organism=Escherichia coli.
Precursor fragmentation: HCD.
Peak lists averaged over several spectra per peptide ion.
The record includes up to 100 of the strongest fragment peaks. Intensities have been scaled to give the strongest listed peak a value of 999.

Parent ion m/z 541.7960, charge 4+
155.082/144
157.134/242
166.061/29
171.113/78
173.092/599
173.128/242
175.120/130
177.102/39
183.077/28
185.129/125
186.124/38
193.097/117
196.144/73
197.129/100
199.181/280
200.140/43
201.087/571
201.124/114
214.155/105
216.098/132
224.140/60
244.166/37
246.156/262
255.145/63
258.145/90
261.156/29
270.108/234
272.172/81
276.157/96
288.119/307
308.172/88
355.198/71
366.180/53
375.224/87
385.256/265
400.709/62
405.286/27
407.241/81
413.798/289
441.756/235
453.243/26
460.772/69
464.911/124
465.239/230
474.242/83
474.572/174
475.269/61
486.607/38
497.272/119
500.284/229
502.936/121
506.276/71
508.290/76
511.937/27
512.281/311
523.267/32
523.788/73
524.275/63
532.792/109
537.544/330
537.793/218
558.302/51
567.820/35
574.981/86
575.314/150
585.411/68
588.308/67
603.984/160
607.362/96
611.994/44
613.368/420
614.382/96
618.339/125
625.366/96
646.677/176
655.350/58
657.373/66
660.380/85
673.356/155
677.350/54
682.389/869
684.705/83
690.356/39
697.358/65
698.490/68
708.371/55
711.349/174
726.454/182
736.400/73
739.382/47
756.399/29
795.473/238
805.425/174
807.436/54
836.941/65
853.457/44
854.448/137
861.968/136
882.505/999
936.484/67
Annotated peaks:
y1	175.120
a2	214.155
b2-H2O	224.140
y2-NH3	255.145
y2	272.172
y3	385.256
y16++++	453.243
y8++	460.772
b4-NH3	475.269
y4	500.284
prec-NH3++++	537.544
prec-NH3++++ iso1	537.793
y15+++	558.302
y10++	567.820
y16+++	603.984
y5	613.368
y12++	660.380
b6-H2O	690.356
b6	708.371
b13-NH3++	711.349
y6	726.454
y15++	836.941
Best match: QLIHSEHGKVDGHLLDLPR (confidence 99%)
Explained intensity: 21%
Order not shown by the fragments: Q1-I3, S5-E6, G8-K9, V10-D11, G12-H13